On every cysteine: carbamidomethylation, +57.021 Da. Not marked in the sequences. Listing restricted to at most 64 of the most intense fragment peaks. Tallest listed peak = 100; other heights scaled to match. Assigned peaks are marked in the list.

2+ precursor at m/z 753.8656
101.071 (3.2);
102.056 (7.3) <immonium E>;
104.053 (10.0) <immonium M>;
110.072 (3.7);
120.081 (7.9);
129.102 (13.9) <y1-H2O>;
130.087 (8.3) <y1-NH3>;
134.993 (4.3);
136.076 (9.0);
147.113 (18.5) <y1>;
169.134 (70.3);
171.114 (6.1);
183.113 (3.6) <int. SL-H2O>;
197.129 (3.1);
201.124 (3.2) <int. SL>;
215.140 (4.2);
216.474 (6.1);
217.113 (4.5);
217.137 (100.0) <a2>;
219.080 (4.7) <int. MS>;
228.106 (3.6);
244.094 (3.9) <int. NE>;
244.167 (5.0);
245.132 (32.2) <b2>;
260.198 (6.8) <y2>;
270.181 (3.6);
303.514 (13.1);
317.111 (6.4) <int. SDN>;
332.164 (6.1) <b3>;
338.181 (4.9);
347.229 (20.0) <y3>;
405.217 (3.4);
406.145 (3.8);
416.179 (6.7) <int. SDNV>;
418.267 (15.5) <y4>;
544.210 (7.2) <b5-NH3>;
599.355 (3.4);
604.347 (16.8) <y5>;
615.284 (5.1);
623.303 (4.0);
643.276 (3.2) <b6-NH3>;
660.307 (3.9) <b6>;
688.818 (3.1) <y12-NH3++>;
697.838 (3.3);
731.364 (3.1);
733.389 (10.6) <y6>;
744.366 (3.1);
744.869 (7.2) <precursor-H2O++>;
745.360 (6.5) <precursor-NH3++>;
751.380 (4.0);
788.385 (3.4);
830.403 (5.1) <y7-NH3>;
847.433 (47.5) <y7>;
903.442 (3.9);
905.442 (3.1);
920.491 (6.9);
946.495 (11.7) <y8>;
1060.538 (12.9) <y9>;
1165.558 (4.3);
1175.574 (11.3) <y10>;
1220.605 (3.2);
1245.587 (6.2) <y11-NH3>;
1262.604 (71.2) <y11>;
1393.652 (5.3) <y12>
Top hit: LMSDNVNEWASLK
Posterior probability: 99%
Modified residues: none | Molecular formula: C65H103N17O22S | Theoretical neutral mass: 1505.7184 Da | Precursor mass error: -1.2 ppm | Matched intensity: 70% | Backbone bonds with an ion: 12 of 12 | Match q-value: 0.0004 | Protein match: Ribonuclease J (rnj, A0ABT6TJX5) | Measured neutral mass: 1505.717 Da | Residues the ladder does not order: none

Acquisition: Sampled organism(s): Cohnella sp. Sample conditions: strain: 56 VKM B-36720; genome: JAZDQE000000000; material: culture supernatant (secretome); extract: in-gel tryptic digest. Cleaved with trypsin. Note that the data were acquired on Q Exactive HF with HCD fragmentation.